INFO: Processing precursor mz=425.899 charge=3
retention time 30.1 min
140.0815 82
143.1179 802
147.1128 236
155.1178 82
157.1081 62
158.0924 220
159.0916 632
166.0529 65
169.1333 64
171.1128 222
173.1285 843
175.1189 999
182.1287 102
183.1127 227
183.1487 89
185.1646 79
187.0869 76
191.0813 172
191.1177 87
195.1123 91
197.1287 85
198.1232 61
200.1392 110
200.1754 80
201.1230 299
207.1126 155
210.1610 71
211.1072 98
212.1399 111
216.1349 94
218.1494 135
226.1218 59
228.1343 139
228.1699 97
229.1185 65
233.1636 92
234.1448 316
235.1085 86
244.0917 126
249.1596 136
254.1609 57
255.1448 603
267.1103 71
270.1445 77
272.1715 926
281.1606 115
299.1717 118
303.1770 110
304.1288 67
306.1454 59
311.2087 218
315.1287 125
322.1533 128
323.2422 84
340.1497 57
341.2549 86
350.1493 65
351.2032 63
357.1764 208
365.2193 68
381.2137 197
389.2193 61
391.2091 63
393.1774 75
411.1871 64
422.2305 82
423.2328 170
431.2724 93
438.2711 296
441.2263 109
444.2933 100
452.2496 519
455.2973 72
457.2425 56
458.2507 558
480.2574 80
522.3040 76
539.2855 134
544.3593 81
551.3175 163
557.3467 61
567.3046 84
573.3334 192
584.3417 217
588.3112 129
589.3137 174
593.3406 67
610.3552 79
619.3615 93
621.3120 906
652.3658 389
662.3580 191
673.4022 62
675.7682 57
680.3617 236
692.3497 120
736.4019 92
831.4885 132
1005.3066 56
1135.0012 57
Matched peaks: y1 at 175.12; y2 at 272.17; y3 at 458.25; y4 at 621.31; y5 at 692.35; b2 at 228.17; b3 at 341.25; b4 at 455.30; b5 at 584.34; y1-H2O at 157.11; y1-NH3 at 158.09; y2-H2O at 254.16; y2-NH3 at 255.14; y3-NH3 at 441.23; b2-H2O at 210.16; b3-H2O at 323.24; b4-NH3 at 438.27; a2 at 200.18; internal NEA at 315.13; internal LNE at 357.18; W immonium at 159.09
First choice: KVLNEAYWPR - 99%
Modified residues: none | Elemental formula: C60H90N16O15 | Explained intensity: 38% | Bonds covered: 8 of 9 | From protein: Protein wos2 (MMYC01_205710, A0A175W1I8) | Protein's organism: Madurella mycetomatis | Order not fixed by the main ion series: K1-V2

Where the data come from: The sample derives from Madurella mycetomatis. Protein digestion was performed with trypsin. Fragmentation was carried out by HCD, with Q Exactive as the instrument.